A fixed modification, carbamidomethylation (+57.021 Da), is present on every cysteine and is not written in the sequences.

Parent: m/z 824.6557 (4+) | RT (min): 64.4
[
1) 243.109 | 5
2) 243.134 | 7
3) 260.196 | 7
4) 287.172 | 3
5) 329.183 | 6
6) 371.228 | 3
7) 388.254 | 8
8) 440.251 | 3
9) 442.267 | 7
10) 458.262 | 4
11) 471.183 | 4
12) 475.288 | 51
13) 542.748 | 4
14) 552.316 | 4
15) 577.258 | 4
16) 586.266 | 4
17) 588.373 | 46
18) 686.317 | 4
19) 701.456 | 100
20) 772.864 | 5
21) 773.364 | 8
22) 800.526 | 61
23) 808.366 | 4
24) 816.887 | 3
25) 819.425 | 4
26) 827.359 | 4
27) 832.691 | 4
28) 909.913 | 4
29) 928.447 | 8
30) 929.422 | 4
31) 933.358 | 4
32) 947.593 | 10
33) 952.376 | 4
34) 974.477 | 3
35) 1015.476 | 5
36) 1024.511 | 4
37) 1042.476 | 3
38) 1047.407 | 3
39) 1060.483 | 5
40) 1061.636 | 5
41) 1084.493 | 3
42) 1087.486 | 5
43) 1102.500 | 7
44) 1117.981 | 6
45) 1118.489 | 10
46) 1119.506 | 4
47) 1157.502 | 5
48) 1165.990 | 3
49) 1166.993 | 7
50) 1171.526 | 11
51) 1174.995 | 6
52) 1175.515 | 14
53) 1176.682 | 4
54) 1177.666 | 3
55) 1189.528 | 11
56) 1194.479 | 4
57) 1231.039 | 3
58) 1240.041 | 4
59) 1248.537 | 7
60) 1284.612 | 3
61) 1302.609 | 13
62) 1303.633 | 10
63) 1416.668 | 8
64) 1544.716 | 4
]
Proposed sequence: LESKPSNGDSSSINQSADSGGTDNFVLISQLK
Assignment confidence: confident, 99%
Elemental formula: C137H223N39O55
Calculated mass: 3294.5852 Da
Precursor error: +2.6 ppm
Cleavages seen: 18 of 31
Precursor neutral mass: 3294.594 Da
Order not shown by the fragments: L1-E2, S3-K4, P5-D9, S16-T22, L31-K32
Explained peaks: 243.109 [int NQ], 243.134 [b2], 260.196 [y2], 329.183 [int ISQ], 371.228 [y3-NH3], 388.254 [y3], 440.251 [b4-H2O], 442.267 [int LISQ], 458.262 [b4], 471.183 [int PSNGD], 475.288 [y4], 542.748 [b11-H2O^2], 586.266 [b12-H2O^2], 588.373 [y5], 701.456 [y6], 772.864 [b15^2], 773.364 [b15^2 M+1], 800.526 [y7], 928.447 [b9], 947.593 [y8], 1015.476 [b10], 1060.483 [b22^2], 1061.636 [y9], 1084.493 [b11-H2O], 1102.500 [b11], 1117.981 [b23^2], 1118.489 [b23^2 M+1], 1165.990 [b24-H2O^2], 1171.526 [b12-H2O], 1174.995 [b24^2], 1176.682 [y10], 1189.528 [b12], 1240.041 [b25-NH3^2], 1248.537 [b25^2], 1284.612 [b13-H2O], 1302.609 [b13], 1416.668 [b14], 1544.716 [b15]

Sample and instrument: The sample comes from Homo sapiens. Sample conditions: strain: U2OS; treatment: hydroxyurea; time: 24 h; extract: His10-SUMO-2 conjugate purification (denaturing). Digestion protease: trypsin. Fragmentation technique: HCD.